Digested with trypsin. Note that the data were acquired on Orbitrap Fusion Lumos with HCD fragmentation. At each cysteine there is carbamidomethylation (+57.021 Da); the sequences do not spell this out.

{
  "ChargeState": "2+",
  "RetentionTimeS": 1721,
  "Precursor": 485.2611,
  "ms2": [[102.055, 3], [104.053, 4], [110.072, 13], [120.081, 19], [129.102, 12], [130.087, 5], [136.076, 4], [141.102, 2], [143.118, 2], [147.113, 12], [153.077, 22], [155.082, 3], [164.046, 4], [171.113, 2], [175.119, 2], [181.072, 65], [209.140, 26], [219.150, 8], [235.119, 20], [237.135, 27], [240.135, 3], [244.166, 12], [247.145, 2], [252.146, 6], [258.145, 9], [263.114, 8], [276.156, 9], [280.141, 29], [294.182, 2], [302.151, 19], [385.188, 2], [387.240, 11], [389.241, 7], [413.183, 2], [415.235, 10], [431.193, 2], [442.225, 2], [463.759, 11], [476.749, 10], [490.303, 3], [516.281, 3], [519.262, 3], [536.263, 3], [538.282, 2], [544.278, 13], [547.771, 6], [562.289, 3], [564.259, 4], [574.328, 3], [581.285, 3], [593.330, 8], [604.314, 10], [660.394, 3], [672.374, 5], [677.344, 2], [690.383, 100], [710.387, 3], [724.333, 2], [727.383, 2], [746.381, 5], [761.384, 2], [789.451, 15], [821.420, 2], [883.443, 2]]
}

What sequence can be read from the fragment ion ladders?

The precursor has m/z 485.2611 and charge 2+, which gives a neutral mass of 968.508 Da.

Reading the y ions from the C-terminus, with water plus a proton (19.018) as the start:
y1 147.113: +128.095 = K
y2 276.156: +129.043 = E
y3 389.241: +113.085 = L/I
y5 593.330: +204.089 = maybe F + G; order not shown
y6 690.383: +97.053 = P
y7 789.451: +99.068 = V
Going from the last y ion to the whole peptide (MH+): 180.06 = H with the terminal +43.01

b-ion ladder, read starting at the N-terminus, from a single proton (1.007):
b1 181.072: +180.065 = H with the terminal +43.01
b2 280.141: +99.069 = V
b? 581.285: +301.144 = a stretch of undetermined residues
MH+ minus water minus the last b ion: 370.22 = a stretch of undetermined residues

What the steps support is [Carbamyl]-HVP[204.089]LEK; they leave the rest open. Any L could be I.

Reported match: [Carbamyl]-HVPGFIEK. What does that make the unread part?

GF weighs 204.090, for the gap of 204.089.
Its calculated mass is 968.508 Da, and the precursor gives 968.508.

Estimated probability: 90%
Annotation:
immonium E	102.055
immonium H	110.072
immonium F	120.081
y1-18	129.102
y1-17	130.087
y1	147.113
a1	153.077
int(PG)	155.082
b1	181.072
a2	252.146
y2-18	258.145
y2	276.156
b2	280.141
int(PGF)	302.151
y3	389.241
int(PGFI)	415.235
parent-17^2+	476.749
int(PGFIE)	544.278
b5	581.285
y5	593.330
y6-18	672.374
y6	690.383
y7	789.451